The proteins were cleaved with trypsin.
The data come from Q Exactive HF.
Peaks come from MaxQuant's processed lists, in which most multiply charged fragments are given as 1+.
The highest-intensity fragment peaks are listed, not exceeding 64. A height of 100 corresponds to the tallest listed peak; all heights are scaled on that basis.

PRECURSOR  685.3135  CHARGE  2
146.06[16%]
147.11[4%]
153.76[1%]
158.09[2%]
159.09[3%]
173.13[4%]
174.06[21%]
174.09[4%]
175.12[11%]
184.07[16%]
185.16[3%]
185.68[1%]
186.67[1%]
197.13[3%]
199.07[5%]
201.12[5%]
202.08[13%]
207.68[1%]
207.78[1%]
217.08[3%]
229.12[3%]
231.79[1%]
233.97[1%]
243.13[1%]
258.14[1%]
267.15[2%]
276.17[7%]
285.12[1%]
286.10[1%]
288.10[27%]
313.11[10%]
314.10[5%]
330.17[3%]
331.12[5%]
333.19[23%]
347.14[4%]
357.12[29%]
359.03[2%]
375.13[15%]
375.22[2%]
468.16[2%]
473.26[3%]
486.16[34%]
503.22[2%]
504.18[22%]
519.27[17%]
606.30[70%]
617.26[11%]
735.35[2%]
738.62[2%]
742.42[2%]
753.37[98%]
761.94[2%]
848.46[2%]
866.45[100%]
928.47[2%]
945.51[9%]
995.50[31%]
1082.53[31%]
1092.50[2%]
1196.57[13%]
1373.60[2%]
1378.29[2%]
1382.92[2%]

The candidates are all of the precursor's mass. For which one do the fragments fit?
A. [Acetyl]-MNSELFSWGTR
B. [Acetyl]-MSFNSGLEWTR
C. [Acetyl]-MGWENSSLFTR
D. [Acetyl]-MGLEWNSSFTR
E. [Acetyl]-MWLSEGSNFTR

Answer: A
In terms of matched b and y ions, the counts are 15 for A, 4 for B, 4 for C, 4 for D and 4 for E.

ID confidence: confident
Peak labels:
mz,ion
146.06,a1
158.09,y1-NH3
159.09,immonium W
174.06,b1
174.09,NS-CO internal
175.12,y1
184.07,NS-H2O internal
199.07,SE-H2O internal
202.08,NS internal
217.08,SE internal
243.13,EL internal
276.17,y2
288.10,b2
313.11,NSE-H2O internal
330.17,SEL internal
331.12,NSE internal
333.19,y3
347.14,a3
357.12,b3-H2O
375.13,b3
486.16,b4-H2O
504.18,b4
519.27,y4
606.30,y5
617.26,b5
735.35,y6-H2O
753.37,y6
866.45,y7
995.50,y8
1082.53,y9
1196.57,y10